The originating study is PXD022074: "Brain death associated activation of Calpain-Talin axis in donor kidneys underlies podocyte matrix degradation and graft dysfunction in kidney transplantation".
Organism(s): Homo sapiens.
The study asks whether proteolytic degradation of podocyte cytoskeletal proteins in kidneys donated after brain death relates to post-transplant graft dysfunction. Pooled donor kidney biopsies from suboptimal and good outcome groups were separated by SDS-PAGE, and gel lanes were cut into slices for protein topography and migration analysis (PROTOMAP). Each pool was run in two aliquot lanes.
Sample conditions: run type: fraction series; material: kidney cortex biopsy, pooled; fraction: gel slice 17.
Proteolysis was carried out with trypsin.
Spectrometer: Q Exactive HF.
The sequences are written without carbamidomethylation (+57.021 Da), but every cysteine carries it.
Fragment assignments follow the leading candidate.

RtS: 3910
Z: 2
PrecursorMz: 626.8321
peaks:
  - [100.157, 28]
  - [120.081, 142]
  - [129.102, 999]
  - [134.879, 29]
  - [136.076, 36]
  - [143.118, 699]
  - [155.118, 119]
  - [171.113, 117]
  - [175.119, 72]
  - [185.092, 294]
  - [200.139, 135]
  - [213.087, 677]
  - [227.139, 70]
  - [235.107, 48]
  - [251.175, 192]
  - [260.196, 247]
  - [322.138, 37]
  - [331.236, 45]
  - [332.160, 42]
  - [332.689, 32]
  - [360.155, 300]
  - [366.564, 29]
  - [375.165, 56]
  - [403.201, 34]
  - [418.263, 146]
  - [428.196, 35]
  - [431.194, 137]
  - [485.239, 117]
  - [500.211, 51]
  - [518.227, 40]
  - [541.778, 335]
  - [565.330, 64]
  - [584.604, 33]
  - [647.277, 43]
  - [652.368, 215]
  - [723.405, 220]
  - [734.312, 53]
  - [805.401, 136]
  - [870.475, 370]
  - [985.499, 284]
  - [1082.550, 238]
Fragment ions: 143.118 a2; 213.087 int(PD); 870.475 y8; 541.778 y10 2+; 360.155 int(PDF); 185.092 int(PD-CO); 985.499 y9; 260.196 y2; 1082.550 y10; 723.405 y7; 652.368 y6; 418.263 y4; 120.081 immonium F; 431.194 int(PDFA); 200.139 int(AK); 171.113 b2; 565.330 y5; 235.107 int(SF); 331.236 y3; 518.227 int(PDFAS); 322.138 int(SFS)
Peptide call: GLPDFASFSAKL 99%
Calculated mass: 1251.6499 Da; Error: -0.2 ppm; Intensity explained: 68%; Taxon: Homo sapiens; Neutral mass: 1251.650 Da; Stretches of unproven order: G1-L2, K11-L12